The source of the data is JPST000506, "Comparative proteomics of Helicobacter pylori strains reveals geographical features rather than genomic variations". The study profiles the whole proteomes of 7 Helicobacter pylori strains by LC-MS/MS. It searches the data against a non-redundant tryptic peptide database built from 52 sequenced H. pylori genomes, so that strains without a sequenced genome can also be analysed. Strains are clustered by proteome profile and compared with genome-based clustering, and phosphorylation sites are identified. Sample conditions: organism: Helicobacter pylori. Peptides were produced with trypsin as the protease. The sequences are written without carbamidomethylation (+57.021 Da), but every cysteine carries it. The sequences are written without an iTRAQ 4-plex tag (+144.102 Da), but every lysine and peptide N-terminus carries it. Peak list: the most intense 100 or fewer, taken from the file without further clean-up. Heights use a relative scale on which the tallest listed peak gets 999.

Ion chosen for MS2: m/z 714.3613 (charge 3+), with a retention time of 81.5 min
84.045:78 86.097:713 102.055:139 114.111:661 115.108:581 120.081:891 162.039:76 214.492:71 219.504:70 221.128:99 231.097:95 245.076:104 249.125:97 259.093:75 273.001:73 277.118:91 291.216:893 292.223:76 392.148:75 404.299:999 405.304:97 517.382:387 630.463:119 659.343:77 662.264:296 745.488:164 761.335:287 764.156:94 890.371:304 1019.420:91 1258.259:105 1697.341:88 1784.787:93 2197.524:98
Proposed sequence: NENCVEETFEDLLLK - 99%
Modifications: only the fixed ones | Elemental formula: C87[13C]6H149N21[15N]2O32S | Precursor error: +0.9 ppm | Bond coverage: 9 of 14 | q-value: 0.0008 | Observed mass: 2140.062 Da
Marked peaks: E-H2O immonium at 84.045, L/I immonium at 86.097, E immonium at 102.055, tag reporter at 114.111, tag reporter at 115.108, F immonium at 120.081, internal TF-CO at 221.128, internal ET at 231.097, internal ED at 245.076, internal TF at 249.125, internal EE at 259.093, internal FE at 277.118, y1 at 291.216, y1 iso1 at 292.223, y2 at 404.299, y2 iso1 at 405.304, y3 at 517.382, y4 at 630.463, b4 at 662.264, y5 at 745.488, b5 at 761.335, b6 at 890.371, b7 at 1019.420